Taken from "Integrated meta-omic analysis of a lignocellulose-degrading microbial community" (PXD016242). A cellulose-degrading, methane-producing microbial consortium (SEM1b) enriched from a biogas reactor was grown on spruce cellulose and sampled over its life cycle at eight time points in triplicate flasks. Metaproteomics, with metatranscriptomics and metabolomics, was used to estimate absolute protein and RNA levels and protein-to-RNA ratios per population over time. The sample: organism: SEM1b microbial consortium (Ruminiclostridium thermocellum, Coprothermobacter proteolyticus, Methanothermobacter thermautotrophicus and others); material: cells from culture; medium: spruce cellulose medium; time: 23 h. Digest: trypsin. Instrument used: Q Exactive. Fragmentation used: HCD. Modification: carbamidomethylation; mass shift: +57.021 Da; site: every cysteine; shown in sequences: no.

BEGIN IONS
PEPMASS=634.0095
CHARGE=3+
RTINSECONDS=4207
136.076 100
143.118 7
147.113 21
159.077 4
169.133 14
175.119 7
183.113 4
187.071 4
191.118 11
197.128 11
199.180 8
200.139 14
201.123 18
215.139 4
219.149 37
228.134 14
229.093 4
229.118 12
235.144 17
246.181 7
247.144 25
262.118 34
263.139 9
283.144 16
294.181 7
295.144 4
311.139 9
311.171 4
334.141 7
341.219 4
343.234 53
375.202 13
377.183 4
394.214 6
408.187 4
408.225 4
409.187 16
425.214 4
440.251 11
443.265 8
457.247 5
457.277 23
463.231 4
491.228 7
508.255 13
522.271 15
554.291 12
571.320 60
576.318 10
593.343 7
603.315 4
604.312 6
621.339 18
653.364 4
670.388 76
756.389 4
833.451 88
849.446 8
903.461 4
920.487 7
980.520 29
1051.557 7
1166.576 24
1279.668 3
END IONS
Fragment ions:
ion	m/z
y1	147.113
y2	246.181
y3	343.234
y4	457.277
y5	571.320
y6	670.388
y7	833.451
y8	980.520
y9	1051.557
y10	1166.576
y11	1279.668
b2	247.144
b3	394.214
b4	508.255
b5	621.339
b7	849.446
b8	920.487
y4-17	440.251
y5-17	554.291
y6-17	653.364
b4-17	491.228
b5-17	604.312
b8-17	903.461
a2	219.149
a5	593.343
DA-28 internal	159.077
PV-28 internal	169.133
DA internal	187.071
PV internal	197.128
NL-28 internal	200.139
LD-28 internal	201.123
NL internal	228.134
NN internal	229.093
LD internal	229.118
YV-28 internal	235.144
FN internal	262.118
YV internal	263.139
FY-28 internal	283.144
FF internal	295.144
FY internal	311.139
NPV internal	311.171
DAF internal	334.141
NLL internal	341.219
FNL internal	375.202
YVN internal	377.183
FFN internal	409.187
VNNP internal	425.214
FFNL internal	522.271
imm. Y	136.076
Shortlist: {"VFFNLLDAFYVNNPVK": "almost certain"}
Monoisotopic mass: 1898.9931 Da; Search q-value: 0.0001; Protein: Peptidase M16 domain protein (Cthe_0985, A3DE38)